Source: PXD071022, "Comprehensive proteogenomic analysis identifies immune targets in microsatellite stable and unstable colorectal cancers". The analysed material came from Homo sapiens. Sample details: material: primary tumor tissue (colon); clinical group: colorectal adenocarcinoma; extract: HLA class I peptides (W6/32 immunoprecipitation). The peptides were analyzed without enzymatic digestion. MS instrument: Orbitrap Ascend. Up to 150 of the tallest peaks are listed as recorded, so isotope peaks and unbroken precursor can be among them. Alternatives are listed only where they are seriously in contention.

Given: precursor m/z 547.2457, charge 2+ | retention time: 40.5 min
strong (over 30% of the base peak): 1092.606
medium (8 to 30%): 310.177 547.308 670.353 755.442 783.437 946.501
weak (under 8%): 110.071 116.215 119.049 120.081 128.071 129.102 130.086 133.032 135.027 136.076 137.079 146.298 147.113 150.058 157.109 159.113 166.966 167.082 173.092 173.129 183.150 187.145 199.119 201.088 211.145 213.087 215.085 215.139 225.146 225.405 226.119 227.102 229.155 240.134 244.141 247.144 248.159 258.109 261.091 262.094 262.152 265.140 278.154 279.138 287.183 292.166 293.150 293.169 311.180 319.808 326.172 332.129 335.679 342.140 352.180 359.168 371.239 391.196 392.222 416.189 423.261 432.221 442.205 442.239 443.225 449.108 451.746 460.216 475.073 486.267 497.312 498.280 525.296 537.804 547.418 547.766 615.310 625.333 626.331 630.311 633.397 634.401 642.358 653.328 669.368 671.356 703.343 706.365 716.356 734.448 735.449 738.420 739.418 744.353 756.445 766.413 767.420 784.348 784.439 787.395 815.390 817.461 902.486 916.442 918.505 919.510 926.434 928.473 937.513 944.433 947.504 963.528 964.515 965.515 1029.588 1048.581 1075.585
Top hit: RTIDEEAEM
P(correct): 90%
Modifications: none | Mass error: +1.0 ppm | Bond coverage: 6 of 8 | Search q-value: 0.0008 | Neutral mass: 1092.477 Da
Assignments:
- 150.058: y1
- 261.091: y2-H2O
- 262.094: y2-H2O isotope
- 332.129: y3-H2O
- 371.239: b3
- 486.267: b4
- 615.310: b5
- 716.356: a6
- 744.353: b6
- 787.395: a7
- 815.390: b7
- 916.442: a8
- 944.433: b8
Likely interfering peptide: RSDTPLIYK (2+), giving y1 147.113, b2 244.141, y2 310.177, b3 359.168, y3 423.261, b4 460.216, y5 633.397, b6 670.353, y6 734.448, b7 783.437, b8 946.501